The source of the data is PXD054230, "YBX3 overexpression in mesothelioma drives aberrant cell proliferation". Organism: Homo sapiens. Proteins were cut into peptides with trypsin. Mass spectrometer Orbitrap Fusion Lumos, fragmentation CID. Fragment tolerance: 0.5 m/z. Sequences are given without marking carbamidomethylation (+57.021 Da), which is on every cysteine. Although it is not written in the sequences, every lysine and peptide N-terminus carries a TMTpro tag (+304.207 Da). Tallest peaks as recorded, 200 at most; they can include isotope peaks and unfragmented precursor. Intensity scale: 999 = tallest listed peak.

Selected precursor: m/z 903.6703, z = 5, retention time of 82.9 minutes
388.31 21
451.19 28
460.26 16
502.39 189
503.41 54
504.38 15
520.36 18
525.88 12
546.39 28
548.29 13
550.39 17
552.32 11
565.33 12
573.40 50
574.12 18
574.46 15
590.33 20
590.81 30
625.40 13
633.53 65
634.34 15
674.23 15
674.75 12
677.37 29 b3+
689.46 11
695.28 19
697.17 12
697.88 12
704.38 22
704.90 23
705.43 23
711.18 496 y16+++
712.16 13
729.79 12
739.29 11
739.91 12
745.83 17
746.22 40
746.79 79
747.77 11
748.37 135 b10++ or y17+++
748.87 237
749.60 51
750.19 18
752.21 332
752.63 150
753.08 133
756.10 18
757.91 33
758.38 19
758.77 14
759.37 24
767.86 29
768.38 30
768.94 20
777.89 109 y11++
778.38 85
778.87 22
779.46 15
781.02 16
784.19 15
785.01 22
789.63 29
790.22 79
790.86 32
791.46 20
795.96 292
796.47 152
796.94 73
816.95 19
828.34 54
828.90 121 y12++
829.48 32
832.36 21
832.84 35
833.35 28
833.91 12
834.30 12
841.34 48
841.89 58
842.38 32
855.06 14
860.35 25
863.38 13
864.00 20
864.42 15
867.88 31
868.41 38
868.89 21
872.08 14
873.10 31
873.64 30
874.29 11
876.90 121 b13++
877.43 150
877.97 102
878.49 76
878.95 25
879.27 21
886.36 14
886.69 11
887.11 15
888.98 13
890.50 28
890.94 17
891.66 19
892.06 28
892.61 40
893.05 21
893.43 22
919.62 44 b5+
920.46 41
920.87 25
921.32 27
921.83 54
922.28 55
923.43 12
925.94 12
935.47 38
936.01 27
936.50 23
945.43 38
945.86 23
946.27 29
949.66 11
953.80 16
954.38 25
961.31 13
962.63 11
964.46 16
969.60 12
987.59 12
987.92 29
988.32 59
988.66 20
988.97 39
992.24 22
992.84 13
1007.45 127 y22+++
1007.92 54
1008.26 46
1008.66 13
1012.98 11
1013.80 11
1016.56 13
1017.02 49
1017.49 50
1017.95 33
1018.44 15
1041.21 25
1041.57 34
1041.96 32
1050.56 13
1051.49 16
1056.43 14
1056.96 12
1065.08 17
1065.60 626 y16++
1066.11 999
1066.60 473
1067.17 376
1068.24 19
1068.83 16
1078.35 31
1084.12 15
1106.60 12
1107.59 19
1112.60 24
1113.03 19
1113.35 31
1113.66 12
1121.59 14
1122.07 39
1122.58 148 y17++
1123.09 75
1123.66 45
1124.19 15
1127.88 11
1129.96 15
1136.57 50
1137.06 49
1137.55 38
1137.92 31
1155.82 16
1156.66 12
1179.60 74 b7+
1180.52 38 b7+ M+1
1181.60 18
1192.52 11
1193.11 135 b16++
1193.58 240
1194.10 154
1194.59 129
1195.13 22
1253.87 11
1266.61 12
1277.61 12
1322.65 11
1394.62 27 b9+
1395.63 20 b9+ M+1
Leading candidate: SWVNQMESQTGEASKLPYDVTPEQALAHEEVK
Probability correct: 99%
Modified residues: only the fixed ones
Chemical formula: C180[13C]21H316N44[15N]6O64S
Mass error: -2.3 ppm
Intensity explained: 21%
Cleavages seen: 10 of 31
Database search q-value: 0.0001
Protein: Ras GTPase-activating-like protein IQGAP1 (IQGAP1, P46940)
Position in protein: 1097-1128
Precursor neutral mass: 4513.315 Da
Residues the ladder does not order: S1-V3, N4-Q5, M6-E7, S8-Q9, G11-A13, S14-K15, P17-V20, P22-K32